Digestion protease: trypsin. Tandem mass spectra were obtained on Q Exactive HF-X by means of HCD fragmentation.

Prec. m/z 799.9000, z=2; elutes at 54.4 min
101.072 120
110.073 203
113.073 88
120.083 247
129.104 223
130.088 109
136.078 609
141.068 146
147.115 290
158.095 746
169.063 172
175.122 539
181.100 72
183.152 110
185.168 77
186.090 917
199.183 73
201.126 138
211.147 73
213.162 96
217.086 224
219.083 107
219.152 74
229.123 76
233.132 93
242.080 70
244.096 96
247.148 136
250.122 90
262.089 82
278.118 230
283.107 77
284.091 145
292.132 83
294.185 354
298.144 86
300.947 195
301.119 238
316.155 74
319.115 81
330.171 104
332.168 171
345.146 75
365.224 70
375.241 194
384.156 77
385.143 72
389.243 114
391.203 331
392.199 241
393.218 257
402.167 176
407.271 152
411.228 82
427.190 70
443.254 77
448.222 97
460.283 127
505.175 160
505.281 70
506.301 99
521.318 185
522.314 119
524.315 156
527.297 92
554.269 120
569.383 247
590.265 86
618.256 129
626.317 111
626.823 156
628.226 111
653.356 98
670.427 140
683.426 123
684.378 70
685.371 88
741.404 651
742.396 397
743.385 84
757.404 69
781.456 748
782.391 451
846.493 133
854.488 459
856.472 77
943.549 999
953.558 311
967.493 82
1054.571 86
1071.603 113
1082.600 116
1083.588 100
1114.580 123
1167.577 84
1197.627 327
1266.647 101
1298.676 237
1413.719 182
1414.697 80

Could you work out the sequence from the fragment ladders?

The precursor ion (m/z 799.9000, charge 2+) has a neutral mass of 1597.785 Da.

With water plus a proton (19.018) as the starting point, the y ladder from the C-terminus reads:
y1 147.115: +128.097 = K
y2 294.185: +147.070 = F
y3 407.271: +113.086 = L/I
y4 521.318: +114.047 = N
y5 684.378: +163.060 = Y
y6 741.404: +57.026 = G
y7 854.488: +113.084 = L/I
y8 953.558: +99.070 = V
y9 1082.600: +129.042 = E
y10 1197.627: +115.027 = possibly D
y11 1298.676: +101.049 = T
y12 1413.719: +115.043 = D
From the last y ion to the intact peptide (MH+): 185.07 = perhaps A + N, or G + Q (order unknown)

b series | from N-terminus | start H+ (1.007):
b2 186.090: +185.083 = perhaps A + N, or G + Q (order unknown)
b3 301.119: +115.029 = D
b4 402.167: +101.048 = T

Sequence with mass gaps: [185.083]DT[115.027]EVLGYNLFK. Leu and Ile weigh the same, so both are written L.

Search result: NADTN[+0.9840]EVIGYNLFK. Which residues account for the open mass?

185.083: NA, 185.080 by calculation
115.027: N[+0.9840], 115.027 by calculation
Its calculated mass is 1597.762 Da, and the precursor gives 1597.785.

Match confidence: 98%
Interpreted peaks:
120.083 → Imm-F
129.104 → y1-H2O
130.088 → y1-NH3
136.078 → Imm-Y
147.115 → y1
158.095 → a2
169.063 → b2-NH3
186.090 → b2
283.107 → b3-H2O
284.091 → b3-NH3
294.185 → y2
301.119 → b3
384.156 → b4-H2O
385.143 → b4-NH3
391.203 → internal-YNL
402.167 → b4
407.271 → y3
448.222 → internal-IGYN
521.318 → y4
628.226 → b6-H2O
684.378 → y5
741.404 → y6
854.488 → y7
953.558 → y8
1082.600 → y9
1197.627 → y10
1298.676 → y11
1413.719 → y12